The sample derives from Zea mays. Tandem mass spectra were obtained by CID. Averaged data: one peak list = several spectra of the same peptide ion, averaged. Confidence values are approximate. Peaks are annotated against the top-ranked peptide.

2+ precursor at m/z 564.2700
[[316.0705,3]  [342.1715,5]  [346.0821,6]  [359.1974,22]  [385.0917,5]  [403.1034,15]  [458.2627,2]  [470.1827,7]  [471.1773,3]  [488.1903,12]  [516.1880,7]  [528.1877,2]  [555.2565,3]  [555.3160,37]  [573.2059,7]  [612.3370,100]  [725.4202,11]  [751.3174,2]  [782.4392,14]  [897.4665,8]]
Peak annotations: 359.20 = y3; 458.26 = y4; 555.32 = y5; 612.34 = y6; 725.42 = y7; 782.44 = y8; 897.47 = y9; 346.08 = b3; 403.10 = b4; 516.19 = b5; 573.21 = b6; 342.17 = y3-NH3; 385.09 = b4-H2O; 751.32 = b8-H2O; 488.19 = a5; 555.26 = precursor-H2O++
What it could be:
1. DDDGLGPVPSR (0.99)
Intensity explained: 94%
Bonds covered: 7 of 10
Order taken from the database: P9-R11